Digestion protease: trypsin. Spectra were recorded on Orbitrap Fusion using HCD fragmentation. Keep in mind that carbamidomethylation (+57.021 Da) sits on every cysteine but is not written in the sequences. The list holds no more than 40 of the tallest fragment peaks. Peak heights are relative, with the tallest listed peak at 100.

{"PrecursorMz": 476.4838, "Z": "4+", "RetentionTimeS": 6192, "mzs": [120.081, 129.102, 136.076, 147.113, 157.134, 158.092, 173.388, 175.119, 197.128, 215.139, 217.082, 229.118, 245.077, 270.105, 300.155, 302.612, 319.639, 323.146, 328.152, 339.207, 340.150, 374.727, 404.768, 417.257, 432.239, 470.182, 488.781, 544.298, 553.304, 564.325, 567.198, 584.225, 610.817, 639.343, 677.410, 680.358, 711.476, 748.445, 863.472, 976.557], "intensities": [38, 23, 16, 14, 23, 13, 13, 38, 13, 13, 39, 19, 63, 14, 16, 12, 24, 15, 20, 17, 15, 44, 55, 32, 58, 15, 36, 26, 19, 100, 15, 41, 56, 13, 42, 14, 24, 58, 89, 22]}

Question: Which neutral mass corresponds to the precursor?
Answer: M = (m/z − 1.00728) × 4 = 1901.906 Da.

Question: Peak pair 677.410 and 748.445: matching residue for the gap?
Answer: Delta = 71.035; match: alanine (A) (residue mass 71.037).

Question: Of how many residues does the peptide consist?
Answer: 16 residues long.

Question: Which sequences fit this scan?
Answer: NAHM[+15.9949]NVDELDALFNKR
Conf.: very high

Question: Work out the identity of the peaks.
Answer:
imm(F): 120.081
a2: 158.092
y1: 175.119
DE-CO internal: 217.082
LD internal: 229.118
DE internal: 245.077
LDA internal: 300.155
b3: 323.146
y5++: 339.207
y6++: 374.727
y3: 417.257
y7++: 432.239
b4: 470.182
y8++: 488.781
y9-H2O++: 544.298
y9++: 553.304
y4: 564.325
b5-NH3: 567.198
b5: 584.225
y10++: 610.817
y5: 677.410
y6: 748.445
y7: 863.472
y8: 976.557

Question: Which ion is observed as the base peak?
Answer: m/z 564.325 represents y4, namely the last 4 residues (FNKR), charge 1+.

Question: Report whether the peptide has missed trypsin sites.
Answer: Yes; the enzyme missed 1, after K15.